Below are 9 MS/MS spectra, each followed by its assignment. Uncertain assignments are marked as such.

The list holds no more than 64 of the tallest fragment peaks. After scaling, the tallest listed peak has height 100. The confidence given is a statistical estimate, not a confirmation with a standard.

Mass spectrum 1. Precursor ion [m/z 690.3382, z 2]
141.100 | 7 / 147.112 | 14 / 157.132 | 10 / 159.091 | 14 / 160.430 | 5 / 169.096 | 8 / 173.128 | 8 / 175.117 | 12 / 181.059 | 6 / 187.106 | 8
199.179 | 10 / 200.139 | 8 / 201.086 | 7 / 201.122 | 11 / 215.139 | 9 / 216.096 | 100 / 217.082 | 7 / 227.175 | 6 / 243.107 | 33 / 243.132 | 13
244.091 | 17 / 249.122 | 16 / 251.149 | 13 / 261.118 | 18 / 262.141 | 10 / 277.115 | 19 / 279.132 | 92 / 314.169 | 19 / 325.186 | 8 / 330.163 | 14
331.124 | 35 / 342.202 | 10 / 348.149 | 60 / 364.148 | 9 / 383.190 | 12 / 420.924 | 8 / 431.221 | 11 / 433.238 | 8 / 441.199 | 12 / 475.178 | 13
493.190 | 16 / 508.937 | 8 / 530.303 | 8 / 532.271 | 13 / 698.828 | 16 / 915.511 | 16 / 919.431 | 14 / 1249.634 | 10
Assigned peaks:
ion	m/z
y2	261.118
y3	348.149
y5	532.271
b2	277.115
b3	364.148
b4	493.190
b8	919.431
y2-H2O	243.107
y2-NH3	244.091
y3-NH3	331.124
b4-H2O	475.178
a2	249.122
internal-LEA	314.169
internal-SEI	330.163
Sequence: FESEILEAISQN (0.99)
Theoretical neutral mass: 1378.6616 Da; Error: +0.2 ppm; From protein: ATP-dependent RNA helicase A (DHX9, Q08211); Protein's organism: Homo sapiens; Specificity: one end was not made by the enzyme; Order not fixed by the main ion series: F1-E2, I5-E7, Q11-N12

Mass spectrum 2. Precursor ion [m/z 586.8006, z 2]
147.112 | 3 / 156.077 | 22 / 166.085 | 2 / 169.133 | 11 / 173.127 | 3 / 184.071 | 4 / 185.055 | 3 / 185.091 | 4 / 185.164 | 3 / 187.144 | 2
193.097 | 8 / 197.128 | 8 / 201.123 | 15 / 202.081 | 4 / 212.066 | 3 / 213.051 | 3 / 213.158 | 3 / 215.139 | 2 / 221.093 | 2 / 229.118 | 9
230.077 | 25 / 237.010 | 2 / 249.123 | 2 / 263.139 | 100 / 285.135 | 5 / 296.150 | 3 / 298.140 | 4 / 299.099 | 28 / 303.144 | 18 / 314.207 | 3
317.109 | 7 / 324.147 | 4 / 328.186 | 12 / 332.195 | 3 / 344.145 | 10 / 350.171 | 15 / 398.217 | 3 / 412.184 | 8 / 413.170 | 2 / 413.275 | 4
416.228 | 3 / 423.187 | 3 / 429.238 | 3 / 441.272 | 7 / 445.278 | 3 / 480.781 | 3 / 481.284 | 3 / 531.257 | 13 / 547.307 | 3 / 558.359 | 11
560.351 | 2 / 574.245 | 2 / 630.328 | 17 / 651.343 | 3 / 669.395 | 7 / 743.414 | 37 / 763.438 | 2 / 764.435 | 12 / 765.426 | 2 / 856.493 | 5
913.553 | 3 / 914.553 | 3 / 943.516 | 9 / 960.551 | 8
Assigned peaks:
ion	m/z
y1	156.077
y2	303.144
y3	416.228
y4	531.257
y5	630.328
y6	743.414
y7	856.493
y8	943.516
b2	230.077
b3	317.109
y2-H2O	285.135
y3-H2O	398.217
b2-H2O	212.066
b2-NH3	213.051
b3-H2O	299.099
b4-H2O	412.184
b4-NH3	413.170
a2	202.081
internal-SII	314.207
internal-IVD	328.186
internal-SIIV	413.275
internal-IIVD	441.272
Sequence: NDSIIVDIFH (0.99)
Theoretical neutral mass: 1171.5873 Da; Error: -0.6 ppm; From protein: Ubiquitin carboxyl-terminal hydrolase 15 (USP15, Q9Y4E8); Protein's organism: Homo sapiens; Specificity: one end was not made by the enzyme; Order not fixed by the main ion series: N1-D2

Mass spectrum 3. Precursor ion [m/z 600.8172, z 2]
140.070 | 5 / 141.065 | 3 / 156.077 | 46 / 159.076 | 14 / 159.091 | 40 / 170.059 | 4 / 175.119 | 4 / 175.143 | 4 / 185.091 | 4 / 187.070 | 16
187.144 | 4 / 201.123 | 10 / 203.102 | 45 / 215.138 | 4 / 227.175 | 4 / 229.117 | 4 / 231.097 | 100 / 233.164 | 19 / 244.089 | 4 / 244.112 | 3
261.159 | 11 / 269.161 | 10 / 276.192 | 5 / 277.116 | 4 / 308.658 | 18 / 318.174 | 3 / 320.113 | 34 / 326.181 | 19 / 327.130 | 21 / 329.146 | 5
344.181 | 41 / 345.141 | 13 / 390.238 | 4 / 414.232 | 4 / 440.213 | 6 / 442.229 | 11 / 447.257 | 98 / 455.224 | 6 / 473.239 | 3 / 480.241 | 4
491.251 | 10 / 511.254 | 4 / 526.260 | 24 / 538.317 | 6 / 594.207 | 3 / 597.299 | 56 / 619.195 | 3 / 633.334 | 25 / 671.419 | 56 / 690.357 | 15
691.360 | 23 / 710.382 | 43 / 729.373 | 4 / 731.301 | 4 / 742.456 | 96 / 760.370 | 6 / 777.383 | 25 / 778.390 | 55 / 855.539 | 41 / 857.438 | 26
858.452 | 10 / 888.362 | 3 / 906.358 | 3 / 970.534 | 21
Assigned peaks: -
Sequence: no confident match

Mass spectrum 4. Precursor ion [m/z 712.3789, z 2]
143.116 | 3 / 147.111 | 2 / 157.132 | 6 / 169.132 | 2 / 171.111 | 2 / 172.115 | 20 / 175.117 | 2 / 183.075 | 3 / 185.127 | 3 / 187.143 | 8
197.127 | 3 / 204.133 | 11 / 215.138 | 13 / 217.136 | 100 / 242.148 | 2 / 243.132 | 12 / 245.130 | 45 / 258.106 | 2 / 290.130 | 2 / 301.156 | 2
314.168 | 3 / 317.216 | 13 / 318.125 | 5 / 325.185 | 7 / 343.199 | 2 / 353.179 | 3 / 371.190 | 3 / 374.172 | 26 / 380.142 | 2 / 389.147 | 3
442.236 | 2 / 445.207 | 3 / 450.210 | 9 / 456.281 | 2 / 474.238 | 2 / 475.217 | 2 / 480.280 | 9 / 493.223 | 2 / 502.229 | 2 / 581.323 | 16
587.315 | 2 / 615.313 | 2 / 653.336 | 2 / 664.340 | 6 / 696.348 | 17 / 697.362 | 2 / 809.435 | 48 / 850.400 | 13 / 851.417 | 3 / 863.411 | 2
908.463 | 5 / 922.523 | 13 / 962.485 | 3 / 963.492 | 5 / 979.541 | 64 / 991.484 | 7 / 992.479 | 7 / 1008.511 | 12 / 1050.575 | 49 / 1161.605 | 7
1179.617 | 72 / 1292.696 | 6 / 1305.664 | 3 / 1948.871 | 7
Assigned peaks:
ion	m/z
y1	147.111
y2	204.133
y3	317.216
y4	480.280
y5	581.323
y6	696.348
y7	809.435
y8	922.523
y9	979.541
y10	1050.575
y11	1179.617
y12	1292.696
b2	245.130
b3	374.172
b4	445.207
b5	502.229
b6	615.313
y11-H2O	1161.605
a2	217.136
a5	474.238
a6	587.315
internal-GI-CO	143.116
internal-GI	171.111
internal-LE-CO	215.138
internal-AGI	242.148
internal-LE	243.132
internal-EAG	258.106
internal-LEA	314.168
internal-LEAG	371.190
internal-DTY	380.142
internal-LDTY	493.223
Sequence: MLEAGILDTYLGK (0.99)
Theoretical neutral mass: 1422.7429 Da; Error: +0.3 ppm; From protein: T-complex protein 1 subunit theta (CCT8, P50990); Protein's organism: Homo sapiens; Specificity: one end was not made by the enzyme; Order not fixed by the main ion series: none

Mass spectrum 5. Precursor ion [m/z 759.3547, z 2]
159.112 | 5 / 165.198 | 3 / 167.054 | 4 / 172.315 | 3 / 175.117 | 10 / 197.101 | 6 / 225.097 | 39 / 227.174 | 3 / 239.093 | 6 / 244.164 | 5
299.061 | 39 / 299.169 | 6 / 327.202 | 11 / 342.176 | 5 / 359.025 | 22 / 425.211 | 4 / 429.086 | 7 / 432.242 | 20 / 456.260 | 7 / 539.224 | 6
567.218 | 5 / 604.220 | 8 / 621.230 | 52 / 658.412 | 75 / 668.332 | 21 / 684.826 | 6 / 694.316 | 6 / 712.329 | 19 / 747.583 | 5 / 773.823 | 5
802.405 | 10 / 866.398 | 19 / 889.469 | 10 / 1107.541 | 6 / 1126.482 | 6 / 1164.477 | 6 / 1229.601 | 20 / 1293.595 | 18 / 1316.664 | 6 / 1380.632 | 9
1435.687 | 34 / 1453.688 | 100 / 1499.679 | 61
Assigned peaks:
ion	m/z
y1	175.117
y8	866.398
y10	1107.541
y12	1293.595
y13	1380.632
b2	225.097
b5	539.224
y8-CH4SO	802.405
y12-CH4SO	1229.601
a2	197.101
Sequence: HSGEQLGETLGM[Oxidation]SR (0.90)
Theoretical neutral mass: 1516.6940 Da; Error: +0.6 ppm; From protein: Bifunctional ligase/repressor BirA (birA, P06709); Protein's organism: Escherichia coli; Specificity: one end was not made by the enzyme; Order not fixed by the main ion series: G3-E4, G7-S13

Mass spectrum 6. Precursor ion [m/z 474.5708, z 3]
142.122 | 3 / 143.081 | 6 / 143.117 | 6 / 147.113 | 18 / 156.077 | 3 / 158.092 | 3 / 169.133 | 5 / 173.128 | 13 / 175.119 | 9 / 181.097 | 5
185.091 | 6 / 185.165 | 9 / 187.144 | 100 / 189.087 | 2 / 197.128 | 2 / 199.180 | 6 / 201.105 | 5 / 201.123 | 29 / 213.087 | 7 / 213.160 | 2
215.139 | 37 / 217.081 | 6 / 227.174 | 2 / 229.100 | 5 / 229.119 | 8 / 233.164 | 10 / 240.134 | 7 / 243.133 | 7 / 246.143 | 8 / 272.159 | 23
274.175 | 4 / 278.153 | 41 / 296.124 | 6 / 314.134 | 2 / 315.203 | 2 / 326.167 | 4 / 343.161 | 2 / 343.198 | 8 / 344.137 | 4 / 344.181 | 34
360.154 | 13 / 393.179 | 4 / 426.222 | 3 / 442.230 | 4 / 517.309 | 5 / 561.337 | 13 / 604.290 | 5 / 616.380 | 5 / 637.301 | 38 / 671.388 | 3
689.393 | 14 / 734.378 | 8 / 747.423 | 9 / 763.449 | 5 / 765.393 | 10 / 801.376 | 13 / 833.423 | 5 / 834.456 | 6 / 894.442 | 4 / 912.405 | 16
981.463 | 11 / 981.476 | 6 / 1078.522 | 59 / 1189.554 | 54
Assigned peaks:
ion	m/z
y1	147.113
y2	278.153
y3	393.179
y5	637.301
y6	765.393
y7	894.442
y8	981.476
y9	1078.522
y10++	604.290
b2	215.139
b3	344.181
y10-H2O	1189.554
b2-H2O	197.128
b3-H2O	326.167
a2	187.144
internal-PS	185.091
internal-SE-CO	189.087
internal-SE	217.081
internal-LE	243.133
internal-EPS-H2O	296.124
internal-EPS	314.134
internal-PFD	360.154
internal-PSEK	442.230
Sequence: TLEPSEKPFDMK (0.99)
Theoretical neutral mass: 1420.6908 Da; Error: -0.2 ppm; From protein: Coatomer subunit gamma-2 (COPG2, Q9UBF2); Protein's organism: Homo sapiens; Specificity: one end was not made by the enzyme; Order not fixed by the main ion series: T1-L2, P8-F9

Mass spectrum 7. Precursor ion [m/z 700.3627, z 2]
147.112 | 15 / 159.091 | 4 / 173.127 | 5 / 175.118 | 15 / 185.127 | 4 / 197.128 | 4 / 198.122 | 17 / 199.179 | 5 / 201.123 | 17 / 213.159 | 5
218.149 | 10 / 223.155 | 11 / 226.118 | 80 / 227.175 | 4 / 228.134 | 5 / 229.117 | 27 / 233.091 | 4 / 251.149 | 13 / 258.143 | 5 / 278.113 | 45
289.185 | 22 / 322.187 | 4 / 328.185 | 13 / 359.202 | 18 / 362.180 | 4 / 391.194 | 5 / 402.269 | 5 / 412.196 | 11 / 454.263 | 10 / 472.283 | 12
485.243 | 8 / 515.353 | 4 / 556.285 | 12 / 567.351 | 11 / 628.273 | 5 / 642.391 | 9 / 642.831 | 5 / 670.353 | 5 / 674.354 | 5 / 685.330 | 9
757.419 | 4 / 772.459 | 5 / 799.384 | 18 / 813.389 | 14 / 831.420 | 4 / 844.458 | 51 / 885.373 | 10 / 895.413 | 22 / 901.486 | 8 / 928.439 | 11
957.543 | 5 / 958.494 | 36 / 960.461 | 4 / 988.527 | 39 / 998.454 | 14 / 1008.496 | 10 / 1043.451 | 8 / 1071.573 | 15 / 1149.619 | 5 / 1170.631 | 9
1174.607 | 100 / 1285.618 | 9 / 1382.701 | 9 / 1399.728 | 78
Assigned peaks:
ion	m/z
y1	147.112
y2	218.149
y3	289.185
y4	402.269
y5	515.353
y7	772.459
y9	988.527
y10	1174.607
b2	226.118
b3	412.196
b5	628.273
b7	885.373
b8	998.454
y2-NH3	201.123
y11-H2O++	642.831
a2	198.122
imm. W	159.091
Sequence: PQWSEEQLIAAK (0.99)
Theoretical neutral mass: 1398.7143 Da; Error: -2.5 ppm; From protein: Bifunctional phosphoribosylaminoimidazole carboxylase/phosphoribosylaminoimidazole succinocarboxamide synthetase (PAICS, P22234); Protein's organism: Homo sapiens; Specificity: one end was not made by the enzyme; Order not fixed by the main ion series: P1-Q2, S4-E5, E6-Q7

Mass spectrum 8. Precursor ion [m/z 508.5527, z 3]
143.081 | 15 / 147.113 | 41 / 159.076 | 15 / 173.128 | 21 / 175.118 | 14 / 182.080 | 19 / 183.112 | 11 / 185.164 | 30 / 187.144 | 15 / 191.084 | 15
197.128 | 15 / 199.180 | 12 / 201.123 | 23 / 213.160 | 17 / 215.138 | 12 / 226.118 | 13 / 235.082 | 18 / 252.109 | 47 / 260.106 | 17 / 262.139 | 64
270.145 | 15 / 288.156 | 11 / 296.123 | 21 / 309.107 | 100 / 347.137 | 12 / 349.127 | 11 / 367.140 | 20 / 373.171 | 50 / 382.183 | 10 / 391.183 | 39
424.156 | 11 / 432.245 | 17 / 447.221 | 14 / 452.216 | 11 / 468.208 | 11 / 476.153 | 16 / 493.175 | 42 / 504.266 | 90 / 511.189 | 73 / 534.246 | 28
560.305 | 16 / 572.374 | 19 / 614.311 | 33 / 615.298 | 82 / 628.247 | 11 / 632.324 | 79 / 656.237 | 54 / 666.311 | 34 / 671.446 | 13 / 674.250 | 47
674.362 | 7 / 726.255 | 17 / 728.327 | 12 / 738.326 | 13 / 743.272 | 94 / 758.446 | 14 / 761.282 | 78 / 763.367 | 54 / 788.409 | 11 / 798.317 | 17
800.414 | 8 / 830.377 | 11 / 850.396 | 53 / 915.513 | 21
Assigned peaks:
ion	m/z
y1	147.113
y2	262.139
y3	391.183
y4	504.266
y5	632.324
y6	763.367
y6++	382.183
y7	850.396
b2	252.109
b3	367.140
b4	424.156
b5	511.189
b6	674.250
b7	761.282
y3-H2O	373.171
y5-H2O	614.311
y5-NH3	615.298
b2-NH3	235.082
b3-H2O	349.127
b5-H2O	493.175
b6-H2O	656.237
b7-H2O	743.272
internal-MQ	260.106
internal-SMQ	347.137
Sequence: NHDGSYSMQIEDK (0.99)
Theoretical neutral mass: 1522.6358 Da; Error: +0.3 ppm; From protein: Methylcrotonoyl-CoA carboxylase subunit alpha, mitochondrial (MCCC1, Q96RQ3); Protein's organism: Homo sapiens; Specificity: one end was not made by the enzyme; Order not fixed by the main ion series: N1-H2

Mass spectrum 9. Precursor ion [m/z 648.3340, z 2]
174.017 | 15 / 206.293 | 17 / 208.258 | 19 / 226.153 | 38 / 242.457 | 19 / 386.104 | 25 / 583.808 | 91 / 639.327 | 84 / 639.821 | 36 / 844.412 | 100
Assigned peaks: -
Sequence: no peptide assigned

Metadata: Biological source: Homo sapiens. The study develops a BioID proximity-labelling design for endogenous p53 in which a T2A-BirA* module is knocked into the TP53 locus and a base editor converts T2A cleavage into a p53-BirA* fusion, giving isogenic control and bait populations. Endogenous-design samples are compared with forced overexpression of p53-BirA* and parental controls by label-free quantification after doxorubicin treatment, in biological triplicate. Peptides were generated by digestion with trypsin. Measurements were performed with Q Exactive as the instrument. Multiply charged fragments may be listed at their singly charged m/z, since the data were charge-deconvoluted.